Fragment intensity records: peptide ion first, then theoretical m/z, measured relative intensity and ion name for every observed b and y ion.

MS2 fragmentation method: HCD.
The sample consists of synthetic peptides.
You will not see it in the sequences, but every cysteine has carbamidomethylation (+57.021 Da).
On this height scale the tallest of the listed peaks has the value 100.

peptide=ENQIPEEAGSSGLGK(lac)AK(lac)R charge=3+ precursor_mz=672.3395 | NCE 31
175.119(100) <y1>
244.093(15) <b2>
323.698(1) <y4++>
352.208(13) <y5++>
372.151(52) <b3>
375.235(26) <y2>
408.751(6) <y6++>
437.261(2) <y7++>
446.272(34) <y3>
480.777(2) <y8++>
485.235(34) <b4>
582.288(8) <b5>
646.388(18) <y4>
703.410(88) <y5>
711.331(6) <b6>
717.365(2) <y13++>
765.892(34) <y14++>
816.494(10) <y6>
820.892(1) <b16++>
840.373(8) <b7>
873.515(29) <y7>
911.411(5) <b8>
943.484(1) <y17++>
960.547(11) <y8>
968.432(1) <b9>
1104.601(17) <y10>
1175.638(6) <y11>
1199.517(3) <b12>
1304.680(5) <y12>
1312.602(1) <b13>

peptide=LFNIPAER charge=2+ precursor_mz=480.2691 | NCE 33
175.119(85) <y1>
236.629(2) <y4++>
261.160(31) <b2>
293.171(1) <y5++>
304.162(2) <y2>
375.199(27) <y3>
375.203(27) <b3>
472.251(100) <y4>
488.287(2) <b4>
585.336(15) <y5>
585.340(15) <b5>
699.378(85) <y6>
846.447(17) <y7>

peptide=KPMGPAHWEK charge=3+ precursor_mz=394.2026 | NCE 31
147.113(52) <y1>
226.155(10) <b2>
276.155(14) <y2>
300.150(14) <y4++>
357.195(3) <b3>
360.187(3) <b7++>
384.195(18) <y6++>
412.706(34) <y7++>
414.217(29) <b4>
453.226(3) <b8++>
462.235(32) <y3>
478.226(40) <y8++>
517.747(26) <b9++>
526.753(98) <y9++>
582.307(16) <b6>
599.294(19) <y4>
670.331(7) <y5>
719.366(14) <b7>
767.383(15) <y6>
824.405(100) <y7>
955.445(38) <y8>

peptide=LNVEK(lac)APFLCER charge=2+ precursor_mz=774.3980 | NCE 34
175.119(27) <y1>
228.134(100) <b2>
304.162(8) <y2>
327.203(20) <b3>
456.245(8) <b4>
656.361(4) <b5>
727.398(4) <b6>

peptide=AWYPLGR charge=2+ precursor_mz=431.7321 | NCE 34
175.119(29) <y1>
221.642(12) <y4++>
232.140(7) <y2>
258.124(43) <b2>
303.174(2) <y5++>
345.224(8) <y3>
442.277(100) <y4>
605.341(79) <y5>
791.420(2) <y6>

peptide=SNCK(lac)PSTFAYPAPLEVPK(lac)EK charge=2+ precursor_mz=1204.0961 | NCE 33
147.113(3) <y1>
202.082(11) <b2>
276.155(3) <y2>
476.271(3) <y3>
573.324(100) <y4>
672.393(14) <y5>
801.435(3) <y6>
1011.572(26) <y8>
1082.609(5) <y9>
1179.662(44) <y10>
1342.725(12) <y11>
1413.762(7) <y12>
1560.831(3) <y13>
1845.963(10) <y16>

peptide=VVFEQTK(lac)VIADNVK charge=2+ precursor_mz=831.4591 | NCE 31
147.113(22) <y1>
199.144(100) <b2>
246.181(11) <y2>
346.213(26) <b3>
360.224(27) <y3>
452.742(1) <b7++>
475.251(45) <y4>
475.255(45) <b4>
479.782(2) <y8++>
530.306(6) <y9++>
546.288(77) <y5>
558.819(1) <b9++>
594.335(6) <y10++>
594.337(6) <b10++>
651.851(1) <b11++>
658.856(1) <y11++>
659.372(67) <y6>
704.361(5) <b6>
732.391(3) <y12++>
758.441(56) <y7>
781.925(1) <y13++>
904.477(5) <b7>
958.557(36) <y8>
1003.546(3) <b8>
1059.604(44) <y9>
1116.630(1) <b9>
1187.663(23) <y10>
1187.667(23) <b10>
1302.694(1) <b11>
1316.706(19) <y11>
1416.737(1) <b12>
1463.774(18) <y12>
1515.805(1) <b13>
1562.842(1) <y13>